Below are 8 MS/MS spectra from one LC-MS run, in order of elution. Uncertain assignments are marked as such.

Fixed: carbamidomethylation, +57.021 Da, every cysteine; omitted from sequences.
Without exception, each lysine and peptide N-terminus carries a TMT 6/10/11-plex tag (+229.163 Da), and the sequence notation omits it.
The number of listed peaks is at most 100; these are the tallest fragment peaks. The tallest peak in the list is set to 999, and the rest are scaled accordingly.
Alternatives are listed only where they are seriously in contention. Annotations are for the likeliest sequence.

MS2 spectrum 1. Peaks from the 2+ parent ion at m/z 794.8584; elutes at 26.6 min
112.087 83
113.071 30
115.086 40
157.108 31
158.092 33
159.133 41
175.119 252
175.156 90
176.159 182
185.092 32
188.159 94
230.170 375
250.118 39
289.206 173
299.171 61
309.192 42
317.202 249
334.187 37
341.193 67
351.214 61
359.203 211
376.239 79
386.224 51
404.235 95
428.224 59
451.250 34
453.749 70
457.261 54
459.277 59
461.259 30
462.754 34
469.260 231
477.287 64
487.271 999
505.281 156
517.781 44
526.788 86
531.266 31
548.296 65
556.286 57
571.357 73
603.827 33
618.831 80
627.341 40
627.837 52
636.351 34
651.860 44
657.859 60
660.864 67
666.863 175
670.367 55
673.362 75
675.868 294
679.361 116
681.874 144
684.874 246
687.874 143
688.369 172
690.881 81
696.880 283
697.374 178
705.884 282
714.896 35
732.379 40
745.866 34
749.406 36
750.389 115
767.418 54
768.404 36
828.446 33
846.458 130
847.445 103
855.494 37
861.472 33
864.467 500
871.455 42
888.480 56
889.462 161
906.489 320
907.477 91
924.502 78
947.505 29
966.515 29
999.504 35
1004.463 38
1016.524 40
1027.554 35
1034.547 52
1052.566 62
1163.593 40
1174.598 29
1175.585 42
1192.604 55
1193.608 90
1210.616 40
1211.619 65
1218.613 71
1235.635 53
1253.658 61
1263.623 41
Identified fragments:
175.12: y1 +R
1004.46: y8
317.20: b1 +S
404.24: b2 +S
157.11: y1-H2O
158.09: y1-NH3
341.19: y3-H3PO4
428.22: y4-H3PO4
556.29: y5-H3PO4
906.49: y8-H3PO4
453.75: y8-H3PO4++
386.22: b2-H2O
487.27: b3-H3PO4
1052.57: b8-H3PO4
526.79: b8-H3PO4++
289.21: a1
376.24: a2
745.87: precursor-H3PO4++
351.21: internal PPR
112.09: imm R-NH3
230.17: tag ion
Ranking:
- SST(+79.97)PPRQSPS(+79.97)R, very likely
Calculated mass: 1587.7010 Da
Precursor mass error: +0.8 ppm
Source protein: Serine/arginine repetitive matrix protein 2 (SRRM2, Q9UQ35)
Residues: 901-911

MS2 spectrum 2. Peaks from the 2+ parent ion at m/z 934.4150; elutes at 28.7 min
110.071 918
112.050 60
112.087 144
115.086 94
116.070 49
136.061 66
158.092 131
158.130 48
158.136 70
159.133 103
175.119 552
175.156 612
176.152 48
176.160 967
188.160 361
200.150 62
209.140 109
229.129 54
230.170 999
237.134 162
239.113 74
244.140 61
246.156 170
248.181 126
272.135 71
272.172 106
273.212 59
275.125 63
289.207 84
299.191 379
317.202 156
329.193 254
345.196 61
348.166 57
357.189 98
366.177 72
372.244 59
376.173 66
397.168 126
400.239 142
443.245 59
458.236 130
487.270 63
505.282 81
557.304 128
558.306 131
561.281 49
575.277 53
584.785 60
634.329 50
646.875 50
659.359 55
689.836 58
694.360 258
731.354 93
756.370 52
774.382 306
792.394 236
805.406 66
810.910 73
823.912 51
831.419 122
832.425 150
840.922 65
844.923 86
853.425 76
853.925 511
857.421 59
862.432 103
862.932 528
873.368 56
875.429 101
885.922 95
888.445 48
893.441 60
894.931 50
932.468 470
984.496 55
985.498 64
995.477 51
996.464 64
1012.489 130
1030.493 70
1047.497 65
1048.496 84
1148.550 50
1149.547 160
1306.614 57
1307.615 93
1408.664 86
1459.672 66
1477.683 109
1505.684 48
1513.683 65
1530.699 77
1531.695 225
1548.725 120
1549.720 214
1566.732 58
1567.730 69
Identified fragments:
175.12: y1 +R
246.16: y2 +A
317.20: b1 +S
505.28: b3 +TS
792.39: b6 +ATD
158.09: y1-NH3
229.13: y2-NH3
329.19: y3-CH4SO
458.24: y4-CH4SO
557.30: y5-CH4SO
694.36: y6-CH4SO
831.42: y7-CH4SO
400.24: b2-H2O
487.27: b3-H2O
558.31: b4-H2O
659.36: b5-H2O
774.38: b6-H2O
875.43: b7-H3PO4
1012.49: b8-H3PO4
1149.55: b9-H3PO4
575.28: b9-H3PO4++
289.21: a1
348.17: internal HVE-H2O
366.18: internal HVE
110.07: imm H
112.09: imm R-NH3
230.17: tag ion
Ranking:
- STSATDT(+79.97)HHVEM(+15.99)AR, toss-up
- S(+79.97)TSATDTHHVEM(+15.99)AR, long shot
- STSAT(+79.97)DTHHVEM(+15.99)AR, long shot
The doubt is over which residue is modified.
Source protein: Branched-chain alpha-ketoacid dehydrogenase kinase (BCKDK, O14874)
Residues: 31-44

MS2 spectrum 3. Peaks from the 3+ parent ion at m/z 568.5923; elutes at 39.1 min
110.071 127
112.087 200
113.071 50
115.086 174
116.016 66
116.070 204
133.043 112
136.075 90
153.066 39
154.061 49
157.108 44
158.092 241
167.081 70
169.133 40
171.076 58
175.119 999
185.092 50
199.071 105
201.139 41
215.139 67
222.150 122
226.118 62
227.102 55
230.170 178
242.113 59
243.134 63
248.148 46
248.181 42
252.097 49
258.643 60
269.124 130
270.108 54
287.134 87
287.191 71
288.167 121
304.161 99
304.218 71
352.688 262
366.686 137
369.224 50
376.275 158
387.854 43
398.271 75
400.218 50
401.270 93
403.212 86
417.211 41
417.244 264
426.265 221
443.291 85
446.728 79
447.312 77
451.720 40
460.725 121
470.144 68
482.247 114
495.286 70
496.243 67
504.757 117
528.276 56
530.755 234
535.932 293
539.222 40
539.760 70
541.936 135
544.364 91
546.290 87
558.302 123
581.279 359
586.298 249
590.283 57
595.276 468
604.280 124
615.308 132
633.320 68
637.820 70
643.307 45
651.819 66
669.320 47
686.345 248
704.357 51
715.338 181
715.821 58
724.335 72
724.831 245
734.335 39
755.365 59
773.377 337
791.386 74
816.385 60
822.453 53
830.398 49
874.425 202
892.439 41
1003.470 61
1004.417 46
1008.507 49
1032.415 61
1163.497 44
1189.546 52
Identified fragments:
175.12: y1 +R
304.16: y2 +E
417.24: y3 +L
546.29: y4 +E
287.19: b1 +G
443.29: b2 +R
222.15: b2++
366.69: b4++ +CE
417.21: b5++ +T
460.73: b6++ +S
496.24: b7++ +A
157.11: y1-H2O
158.09: y1-NH3
287.13: y2-NH3
400.22: y3-NH3
528.28: y4-H2O
615.31: y5-H3PO4
686.35: y6-H3PO4
773.38: y7-H3PO4
874.43: y8-H3PO4
1003.47: y9-H3PO4
1163.50: y10-H3PO4
426.27: b2-NH3
586.30: b3-NH3
715.34: b4-NH3
816.39: b5-NH3
451.72: b6-H2O++
530.76: b8-H3PO4++
1189.55: b9-H3PO4
595.28: b9-H3PO4++
651.82: b10-H3PO4++
535.93: precursor-H3PO4+++
215.14: internal EL-CO
243.13: internal EL
112.09: imm R-NH3
133.04: imm C(cam)
230.17: tag ion
Ranking:
- GRCETSAS(+79.97)ELER, very likely
Calculated mass: 1702.7549 Da
Precursor mass error: +0.1 ppm
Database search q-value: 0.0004
Source protein: Reduced folate transporter (SLC19A1, P41440)
Residues: 218-229

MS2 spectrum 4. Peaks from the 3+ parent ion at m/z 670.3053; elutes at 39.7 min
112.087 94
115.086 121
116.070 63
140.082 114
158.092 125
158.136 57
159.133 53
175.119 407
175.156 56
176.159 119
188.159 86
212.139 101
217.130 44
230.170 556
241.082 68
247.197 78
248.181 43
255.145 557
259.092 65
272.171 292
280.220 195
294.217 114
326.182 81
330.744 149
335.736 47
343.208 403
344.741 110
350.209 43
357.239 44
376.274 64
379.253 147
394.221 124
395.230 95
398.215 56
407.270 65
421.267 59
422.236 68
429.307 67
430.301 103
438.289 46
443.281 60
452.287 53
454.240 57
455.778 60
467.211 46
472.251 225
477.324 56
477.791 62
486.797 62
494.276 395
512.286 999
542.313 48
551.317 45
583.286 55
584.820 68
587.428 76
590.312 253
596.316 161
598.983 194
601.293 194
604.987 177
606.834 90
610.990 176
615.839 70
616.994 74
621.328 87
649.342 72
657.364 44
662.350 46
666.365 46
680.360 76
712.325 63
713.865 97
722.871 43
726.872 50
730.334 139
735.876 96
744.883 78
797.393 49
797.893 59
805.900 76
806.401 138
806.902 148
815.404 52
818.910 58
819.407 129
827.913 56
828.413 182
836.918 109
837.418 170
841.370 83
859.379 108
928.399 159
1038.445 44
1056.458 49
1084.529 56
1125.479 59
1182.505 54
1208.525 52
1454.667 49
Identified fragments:
175.12: y1 +R
272.17: y2 +P
343.21: y3 +A
472.25: y4 +E
601.29: y5 +E
730.33: y6 +E
859.38: y7 +E
587.43: b1 +K
294.22: b1++
344.74: b2++ +T
158.09: y1-NH3
255.15: y2-NH3
326.18: y3-NH3
454.24: y4-H2O
583.29: y5-H2O
712.33: y6-H2O
841.37: y7-H2O
928.40: y8-H3PO4
1056.46: y9-H3PO4
335.74: b2-H2O++
379.25: b3-H3PO4++
443.28: b4-H3PO4++
112.09: imm R-NH3
230.17: tag ion
Ranking:
- KTS(+79.97)QS(+79.97)EEEEAPR, likely
- KT(+79.97)SQS(+79.97)EEEEAPR, long shot
The doubt is over which residue is modified.
Source protein: [F-actin]-monooxygenase MICAL3 (MICAL3, Q7RTP6)
Residues: 683-694

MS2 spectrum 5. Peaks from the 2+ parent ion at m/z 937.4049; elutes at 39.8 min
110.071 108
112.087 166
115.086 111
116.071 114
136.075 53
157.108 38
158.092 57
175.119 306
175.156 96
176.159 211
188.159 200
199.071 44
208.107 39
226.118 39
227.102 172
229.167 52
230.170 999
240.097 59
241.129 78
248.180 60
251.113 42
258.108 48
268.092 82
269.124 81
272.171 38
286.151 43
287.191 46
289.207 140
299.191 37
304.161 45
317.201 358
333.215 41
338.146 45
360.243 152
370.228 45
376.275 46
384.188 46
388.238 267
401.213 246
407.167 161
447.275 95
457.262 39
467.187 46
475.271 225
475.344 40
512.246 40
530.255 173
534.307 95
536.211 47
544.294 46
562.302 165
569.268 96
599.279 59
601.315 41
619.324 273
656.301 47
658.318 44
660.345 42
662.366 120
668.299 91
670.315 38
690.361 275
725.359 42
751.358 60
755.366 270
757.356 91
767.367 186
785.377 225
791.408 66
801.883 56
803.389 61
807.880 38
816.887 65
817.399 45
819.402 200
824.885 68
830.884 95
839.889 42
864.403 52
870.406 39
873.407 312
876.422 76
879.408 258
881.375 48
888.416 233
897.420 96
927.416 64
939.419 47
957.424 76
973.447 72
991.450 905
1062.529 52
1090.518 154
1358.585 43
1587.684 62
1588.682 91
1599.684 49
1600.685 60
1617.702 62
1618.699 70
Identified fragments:
116.07: y1 +P
401.21: y3 +RE
530.26: y4 +E
317.20: b1 +S
388.24: b2 +A
475.27: b3 +S
562.30: b4 +S
619.32: b5 +G
690.36: b6 +A
819.40: b7 +E
876.42: b8 +G
991.45: b9 +D
1090.52: b10 +V
227.10: y2-H2O
384.19: y3-NH3
512.25: y4-H2O
599.28: y5-H3PO4
785.38: y7-H3PO4
957.42: y9-H3PO4
370.23: b2-H2O
457.26: b3-H2O
544.29: b4-H2O
601.32: b5-H2O
973.45: b9-H2O
830.88: b15-H3PO4++
289.21: a1
360.24: a2
447.28: a3
534.31: a4
662.37: a6
791.41: a7
1062.53: a10
888.42: precursor-H3PO4++
240.10: internal GAE-H2O
258.11: internal GAE
286.15: internal ER
112.09: imm R-NH3
230.17: tag ion
Ranking:
- SASSGAEGDVSS(+79.97)EREP, very likely
- SASSGAEGDVS(+79.97)SEREP, long shot
The doubt is over which residue is modified.
Calculated mass: 1872.7941 Da
Precursor mass error: +0.6 ppm
Source protein: D-aminoacyl-tRNA deacylase 1 (DTD1, Q8TEA8)
Residues: 194-209

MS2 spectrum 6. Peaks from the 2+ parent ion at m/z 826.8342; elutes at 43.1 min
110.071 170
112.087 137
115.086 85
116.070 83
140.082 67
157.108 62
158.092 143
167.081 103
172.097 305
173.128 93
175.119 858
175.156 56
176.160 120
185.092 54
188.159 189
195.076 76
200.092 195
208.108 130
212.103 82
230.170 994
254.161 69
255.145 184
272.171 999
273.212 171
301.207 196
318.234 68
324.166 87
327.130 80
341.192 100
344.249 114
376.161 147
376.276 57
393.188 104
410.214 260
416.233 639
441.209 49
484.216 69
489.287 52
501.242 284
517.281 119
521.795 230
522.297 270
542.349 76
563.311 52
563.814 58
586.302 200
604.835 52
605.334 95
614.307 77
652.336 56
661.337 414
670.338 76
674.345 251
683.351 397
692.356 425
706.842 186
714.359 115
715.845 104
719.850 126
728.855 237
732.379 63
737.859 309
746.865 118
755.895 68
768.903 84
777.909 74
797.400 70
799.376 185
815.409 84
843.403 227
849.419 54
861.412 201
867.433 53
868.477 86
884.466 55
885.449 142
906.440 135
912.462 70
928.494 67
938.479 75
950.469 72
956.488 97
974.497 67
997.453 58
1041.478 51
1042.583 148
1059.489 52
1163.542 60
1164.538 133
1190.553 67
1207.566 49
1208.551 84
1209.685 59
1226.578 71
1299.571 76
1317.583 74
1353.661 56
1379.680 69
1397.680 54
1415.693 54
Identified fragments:
175.12: y1 +R
272.17: y2 +P
301.21: b1 +A
416.23: b2 +D
517.28: b3 +T
157.11: y1-H2O
158.09: y1-NH3
254.16: y2-H2O
255.15: y2-NH3
341.19: y3-H3PO4
614.31: y5-H3PO4
586.30: b4-H3PO4
714.36: b5-H3PO4
843.40: b6-H3PO4
956.49: b7-H3PO4
273.21: a1
489.29: a3
112.09: imm R-NH3
230.17: tag ion
Ranking:
- ADTS(+79.97)QEICS(+79.97)PR, near certain
Calculated mass: 1651.6517 Da
Precursor mass error: +1.3 ppm
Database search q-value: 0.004
Source protein: Nuclear pore complex protein Nup98-Nup96 (NUP98, P52948)
Residues: 1020-1030

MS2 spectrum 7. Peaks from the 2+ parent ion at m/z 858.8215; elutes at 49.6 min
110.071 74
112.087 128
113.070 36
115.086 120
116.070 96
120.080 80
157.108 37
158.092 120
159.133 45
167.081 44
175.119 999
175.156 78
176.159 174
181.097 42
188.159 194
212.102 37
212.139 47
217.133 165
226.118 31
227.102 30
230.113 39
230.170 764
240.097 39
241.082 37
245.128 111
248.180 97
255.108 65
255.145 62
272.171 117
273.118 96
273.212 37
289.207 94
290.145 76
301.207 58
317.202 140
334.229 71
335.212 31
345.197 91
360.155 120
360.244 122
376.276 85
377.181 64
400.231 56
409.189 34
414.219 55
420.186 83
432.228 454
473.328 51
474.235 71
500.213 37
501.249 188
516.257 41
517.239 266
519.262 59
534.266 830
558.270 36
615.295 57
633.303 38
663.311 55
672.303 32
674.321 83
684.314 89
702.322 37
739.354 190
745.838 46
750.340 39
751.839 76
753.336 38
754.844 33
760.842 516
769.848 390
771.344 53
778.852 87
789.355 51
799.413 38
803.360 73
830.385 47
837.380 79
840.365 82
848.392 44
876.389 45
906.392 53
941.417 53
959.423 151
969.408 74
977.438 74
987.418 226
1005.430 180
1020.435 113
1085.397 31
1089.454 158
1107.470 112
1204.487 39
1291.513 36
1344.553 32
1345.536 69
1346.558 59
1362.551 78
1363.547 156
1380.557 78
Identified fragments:
175.12: y1 +R
290.15: y2 +D
534.27: y4 +PF
663.31: y5 +E
750.34: y6 +S
837.38: y7 +S
317.20: b1 +S
432.23: b2 +D
157.11: y1-H2O
158.09: y1-NH3
273.12: y2-NH3
420.19: y3-NH3
516.26: y4-H2O
517.24: y4-NH3
906.39: y8-H3PO4
1020.44: y10-H3PO4
414.22: b2-H2O
501.25: b3-H3PO4
558.27: b4-H3PO4
615.30: b5-H3PO4
1085.40: b9-H3PO4
289.21: a1
360.16: internal PFD
112.09: imm R-NH3
120.08: imm F
230.17: tag ion
Ranking:
- SDS(+79.97)GGS(+79.97)SSEPFDR, long shot
- SDS(+79.97)GGSSS(+79.97)EPFDR, long shot
- SDS(+79.97)GGSS(+79.97)SEPFDR, long shot
The doubt is over which residue is modified.
Source protein: Protein PRRC2A (PRRC2A, P48634)
Residues: 759-771

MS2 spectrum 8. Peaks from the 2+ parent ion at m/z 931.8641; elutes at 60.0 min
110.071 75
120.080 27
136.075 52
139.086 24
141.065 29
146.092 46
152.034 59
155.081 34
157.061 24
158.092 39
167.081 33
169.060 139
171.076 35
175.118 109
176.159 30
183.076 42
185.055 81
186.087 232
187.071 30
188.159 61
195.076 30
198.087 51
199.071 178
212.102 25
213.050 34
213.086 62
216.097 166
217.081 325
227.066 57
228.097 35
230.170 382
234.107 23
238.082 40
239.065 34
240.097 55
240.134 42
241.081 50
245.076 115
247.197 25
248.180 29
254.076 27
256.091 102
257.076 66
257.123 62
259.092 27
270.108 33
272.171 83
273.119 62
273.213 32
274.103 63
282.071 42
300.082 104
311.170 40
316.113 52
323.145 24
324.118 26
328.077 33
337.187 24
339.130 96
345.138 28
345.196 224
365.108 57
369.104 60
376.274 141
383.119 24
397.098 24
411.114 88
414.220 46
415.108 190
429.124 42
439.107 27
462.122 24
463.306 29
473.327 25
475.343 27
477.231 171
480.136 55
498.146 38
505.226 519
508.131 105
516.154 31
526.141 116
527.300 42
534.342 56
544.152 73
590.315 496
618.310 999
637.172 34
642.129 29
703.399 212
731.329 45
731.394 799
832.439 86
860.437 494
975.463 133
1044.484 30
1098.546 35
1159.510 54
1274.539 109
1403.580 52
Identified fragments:
234.11: y2 +QS
345.20: b1 +D
505.23: b2 +C
618.31: b3 +L
731.39: b4 +I
860.44: b5 +E
975.46: b6 +D
216.10: y2-H2O
217.08: y2-NH3
273.12: y3-H2O
274.10: y3-NH3
345.14: y4-NH3
1044.48: b7-H3PO4
1159.51: b8-H3PO4
1274.54: b9-H3PO4
1403.58: b10-H3PO4
477.23: a2
590.32: a3
703.40: a4
832.44: a5
158.09: internal GQ-CO
186.09: internal GQ
227.07: internal ED-H2O
245.08: internal ED
257.12: internal AGQ
316.11: internal DEA
230.17: tag ion
Ranking:
- DCLIEDS(+79.97)DDEAGQS, near certain
Calculated mass: 1861.7128 Da
Precursor mass error: +0.5 ppm
Source protein: Cytoplasmic tRNA 2-thiolation protein 2 (CTU2, Q2VPK5)
Residues: 502-515

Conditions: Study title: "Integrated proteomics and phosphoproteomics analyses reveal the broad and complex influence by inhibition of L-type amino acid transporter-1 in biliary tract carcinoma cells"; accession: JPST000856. Sample: Homo sapiens. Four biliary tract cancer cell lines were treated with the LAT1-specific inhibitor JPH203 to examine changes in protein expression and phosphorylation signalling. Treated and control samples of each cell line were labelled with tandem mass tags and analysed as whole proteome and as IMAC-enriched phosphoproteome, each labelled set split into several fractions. Conditions of this sample: strain: KKU-100; material: biliary tract cancer cells; extract: IMAC phosphopeptide enrichment. The protein sample was treated with trypsin for digestion. The mass spectrometer was Q Exactive.